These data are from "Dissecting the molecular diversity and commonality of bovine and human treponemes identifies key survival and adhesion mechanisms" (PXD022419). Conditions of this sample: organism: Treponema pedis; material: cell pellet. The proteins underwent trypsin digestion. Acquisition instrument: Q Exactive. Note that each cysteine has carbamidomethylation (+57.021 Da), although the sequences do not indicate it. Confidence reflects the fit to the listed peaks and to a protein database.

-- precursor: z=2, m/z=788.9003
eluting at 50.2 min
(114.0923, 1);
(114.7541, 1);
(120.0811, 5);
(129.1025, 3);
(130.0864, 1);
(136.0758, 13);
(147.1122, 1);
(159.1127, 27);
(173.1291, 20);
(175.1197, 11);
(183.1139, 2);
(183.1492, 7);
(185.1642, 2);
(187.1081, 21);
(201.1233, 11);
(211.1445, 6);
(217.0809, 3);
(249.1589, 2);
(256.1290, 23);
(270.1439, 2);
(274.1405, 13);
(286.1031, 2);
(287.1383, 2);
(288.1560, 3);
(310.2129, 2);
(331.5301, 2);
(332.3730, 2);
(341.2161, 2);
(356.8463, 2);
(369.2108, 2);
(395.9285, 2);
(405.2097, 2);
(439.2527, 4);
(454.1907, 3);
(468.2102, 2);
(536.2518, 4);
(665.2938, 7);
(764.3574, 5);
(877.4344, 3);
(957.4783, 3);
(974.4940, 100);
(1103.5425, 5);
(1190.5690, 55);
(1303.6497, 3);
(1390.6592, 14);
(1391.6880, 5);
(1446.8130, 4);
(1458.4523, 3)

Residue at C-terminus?
Arginine, i.e. R.

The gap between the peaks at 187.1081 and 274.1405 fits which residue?
The two peaks differ by 87.0324; this matches serine (S), residue mass 87.0320.

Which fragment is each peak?
159.1127 [a2] | 173.1291 [internal SI-CO] | 175.1197 [y1] | 183.1139 [internal SI-H2O] | 183.1492 [internal PI-CO] | 187.1081 [b2] | 201.1233 [internal SI] | 211.1445 [internal PI] | 217.0809 [internal SE] | 256.1290 [b3-H2O] | 270.1439 [internal SIS-H2O] | 274.1405 [b3] | 287.1383 [y2-NH3] | 288.1560 [internal SIS] | 310.2129 [internal PIV] | 369.2108 [b4-H2O] | 405.2097 [y3] | 439.2527 [internal EPIV] | 536.2518 [y4] | 665.2938 [y5] | 764.3574 [y6] | 877.4344 [y7] | 957.4783 [y8-NH3] | 974.4940 [y8] | 1103.5425 [y9] | 1190.5690 [y10] | 1303.6497 [y11]

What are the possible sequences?
- SVSISEPIVEMTER [0.99]

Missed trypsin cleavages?
There are none.